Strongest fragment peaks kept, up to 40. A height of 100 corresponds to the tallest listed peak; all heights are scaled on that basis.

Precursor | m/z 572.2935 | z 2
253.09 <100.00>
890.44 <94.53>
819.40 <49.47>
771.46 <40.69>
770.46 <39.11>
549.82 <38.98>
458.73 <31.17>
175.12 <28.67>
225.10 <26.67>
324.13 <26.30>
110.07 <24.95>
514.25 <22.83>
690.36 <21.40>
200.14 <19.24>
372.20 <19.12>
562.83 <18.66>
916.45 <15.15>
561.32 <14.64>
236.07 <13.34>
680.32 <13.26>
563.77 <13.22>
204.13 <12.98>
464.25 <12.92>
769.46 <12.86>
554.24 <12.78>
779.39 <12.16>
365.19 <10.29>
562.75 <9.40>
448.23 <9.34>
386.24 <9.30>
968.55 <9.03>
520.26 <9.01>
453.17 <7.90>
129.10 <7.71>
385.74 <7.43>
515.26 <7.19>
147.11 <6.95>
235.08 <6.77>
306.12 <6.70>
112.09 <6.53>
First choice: NIHVD(+57.02)TPYK
Assignment confidence: 0.30
Competing matches: NIHVDTPYK(+57.02) [0.20]
Annotated peaks, assuming the first: y7 2+ at 458.73; imm(H) at 110.07; a2 at 200.14; y7 at 916.45; y5 at 680.32; p-NH3 2+ at 563.77; y6 at 779.39; b3 at 365.19; y1-H2O at 129.10; y8 2+ at 515.26; y1 at 147.11

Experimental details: Sampled organism(s): Scophthalmus maximus. Conditions of this sample: material: liver lipid droplets; time: 48 hours post-injection; treatment: PBS injection (control). Protease used: trypsin. Instrument = Q Exactive HF; fragmentation = HCD.